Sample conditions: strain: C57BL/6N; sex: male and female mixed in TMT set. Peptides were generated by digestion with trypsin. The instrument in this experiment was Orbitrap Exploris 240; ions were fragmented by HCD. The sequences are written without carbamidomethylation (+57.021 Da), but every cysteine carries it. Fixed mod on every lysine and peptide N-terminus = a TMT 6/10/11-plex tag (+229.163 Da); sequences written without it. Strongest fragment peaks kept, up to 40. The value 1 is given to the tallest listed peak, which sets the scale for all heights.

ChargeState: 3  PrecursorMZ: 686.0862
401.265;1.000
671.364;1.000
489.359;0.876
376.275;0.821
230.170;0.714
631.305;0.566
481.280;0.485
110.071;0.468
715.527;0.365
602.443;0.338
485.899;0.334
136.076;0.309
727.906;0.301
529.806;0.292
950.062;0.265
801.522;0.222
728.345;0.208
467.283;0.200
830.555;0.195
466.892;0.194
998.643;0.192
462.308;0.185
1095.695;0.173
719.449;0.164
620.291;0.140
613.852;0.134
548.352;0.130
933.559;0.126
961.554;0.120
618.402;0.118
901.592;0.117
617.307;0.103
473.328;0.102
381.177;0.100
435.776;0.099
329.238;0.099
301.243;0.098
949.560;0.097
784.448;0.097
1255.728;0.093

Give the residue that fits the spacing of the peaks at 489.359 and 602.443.
Observed 113.084, residue mass 113.084, matched to leucine or isoleucine (L/I).

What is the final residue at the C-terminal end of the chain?
Residue: lysine (K).

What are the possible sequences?
VKDCPPADLIIK
ID confidence: high
Other possibilities: none

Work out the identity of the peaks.
| m/z | ion |
|---|---|
| 230.170 | intact tag |
| 301.243 | a1 |
| 329.238 | b1 |
| 376.275 | y1 |
| 381.177 | internal PPAD |
| 401.265 | b3 2+ |
| 481.280 | b4 2+ |
| 489.359 | y2 |
| 529.806 | b5 2+ |
| 548.352 | y8 2+ |
| 602.443 | y3 |
| 613.852 | b7 2+ |
| 671.364 | b8 2+ |
| 715.527 | y4 |
| 727.906 | b9 2+ |
| 784.448 | b10 2+ |
| 801.522 | b3 |
| 830.555 | y5 |
| 901.592 | y6 |
| 933.559 | a4 |
| 961.554 | b4 |
| 998.643 | y7 |
| 1095.695 | y8 |
| 1255.728 | y9 |

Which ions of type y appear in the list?
y1, y2, y3, y4, y5, y6, y7, y8 and y9.